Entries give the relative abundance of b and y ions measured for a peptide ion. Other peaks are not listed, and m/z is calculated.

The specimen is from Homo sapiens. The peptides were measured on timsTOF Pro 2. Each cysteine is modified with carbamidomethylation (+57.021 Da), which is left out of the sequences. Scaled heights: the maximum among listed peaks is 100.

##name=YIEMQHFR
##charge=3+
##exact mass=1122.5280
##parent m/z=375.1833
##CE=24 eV
m/z	norm. int. (%)	Annotation
322.187	51	y2
359.676	79	y5++
424.198	23	y6++
459.246	43	y3
587.305	66	y4
718.345	80	y5
847.388	100	y6

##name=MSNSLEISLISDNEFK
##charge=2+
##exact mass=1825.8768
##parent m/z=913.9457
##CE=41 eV
m/z	norm. int. (%)	Annotation
420.155	41	b4
423.224	28	y3
533.239	15	b5
537.267	13	y4
652.294	31	y5
662.281	73	b6
739.326	56	y6
775.365	16	b7
852.410	100	y7
862.398	15	b8
965.494	49	y8
975.482	27	b9
1052.526	32	y9
1165.610	27	y10
1294.652	15	y11

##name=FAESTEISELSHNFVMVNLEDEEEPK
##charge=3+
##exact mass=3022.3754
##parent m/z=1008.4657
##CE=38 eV
m/z	norm. int. (%)	Annotation
219.113	100	b2
244.166	23	y2
348.155	52	b3
373.208	24	y3
435.187	21	b4
438.185	25	y7++
502.251	42	y4
536.235	12	b5
551.749	61	y9++
601.283	51	y10++
631.293	47	y5
665.278	25	b6
666.309	49	b12++
666.803	35	y11++
723.331	42	b13++
746.320	38	y6
778.362	25	b7
796.865	85	b14++
846.399	73	b15++
846.893	42	y14++
865.394	25	b8
875.363	41	y7
911.919	35	b16++
915.422	46	y15++
958.938	34	y16++
961.454	25	b17++
988.447	25	y8
994.436	11	b9
1015.480	33	y17++
1018.475	20	b18++
1075.017	42	b19++
1102.490	21	y9
1123.518	44	y19++
1139.538	9	b20++
1180.060	42	y20++
1194.552	10	b11
1261.573	39	b22++
1338.621	41	y23++

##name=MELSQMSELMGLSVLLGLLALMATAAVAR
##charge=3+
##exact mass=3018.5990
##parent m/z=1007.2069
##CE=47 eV
m/z	norm. int. (%)	Annotation
246.156	73	y2
345.224	77	y3
374.174	19	b3
416.262	92	y4
461.206	63	b4
487.299	23	y5
588.346	50	y6
589.265	63	b5
659.383	100	y7
720.305	52	b6
742.455	19	y15++
790.424	46	y8
807.338	21	b7
903.508	21	y9
920.558	98	y19++
936.380	19	b8
974.545	65	y10
1049.464	46	b9
1087.629	23	y11

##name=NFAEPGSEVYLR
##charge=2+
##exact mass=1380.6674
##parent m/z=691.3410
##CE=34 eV
m/z	norm. int. (%)	Annotation
262.119	88	b2
288.203	21	y2
333.156	65	b3
451.266	22	y3
462.198	59	b4
550.335	31	y4
679.377	18	y5
703.305	19	b7
766.409	15	y6
823.431	34	y7
920.484	100	y8
931.416	7	b9
1049.526	20	y9
1120.563	12	y10

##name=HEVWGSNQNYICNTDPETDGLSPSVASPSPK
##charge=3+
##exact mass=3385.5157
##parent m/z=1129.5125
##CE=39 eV
m/z	norm. int. (%)	Annotation
428.250	60	y4
586.320	82	y6
671.846	100	y14++
842.407	91	y17++
956.505	49	y10
1052.454	56	b9
1073.450	82	b18++
1328.602	53	b11

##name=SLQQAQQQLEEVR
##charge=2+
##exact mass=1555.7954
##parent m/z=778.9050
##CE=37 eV
m/z	norm. int. (%)	Annotation
274.187	62	y2
329.182	42	b3
403.230	44	y3
457.241	43	b4
528.278	45	b5
532.273	100	y4
645.357	26	y5
656.336	12	b6
773.415	38	y6
784.395	32	b7
901.474	57	y7
1029.532	50	y8
1100.569	33	y9
1228.628	20	y10

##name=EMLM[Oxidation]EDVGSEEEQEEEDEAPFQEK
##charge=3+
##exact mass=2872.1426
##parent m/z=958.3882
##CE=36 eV
m/z	norm. int. (%)	Annotation
404.214	73	y3
521.210	15	b4
648.335	100	y5
650.252	21	b5
719.372	61	y6
739.818	67	y12++
848.415	68	y7
864.348	41	b7
963.442	35	y8
1008.401	67	b9
1092.484	86	y9

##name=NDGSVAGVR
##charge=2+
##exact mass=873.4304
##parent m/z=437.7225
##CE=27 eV
m/z	norm. int. (%)	Annotation
230.077	37	b2
274.187	28	y2
287.099	53	b3
331.209	69	y3
374.131	50	b4
402.246	98	y4
501.314	100	y5
588.346	37	y6
645.368	93	y7
760.395	29	y8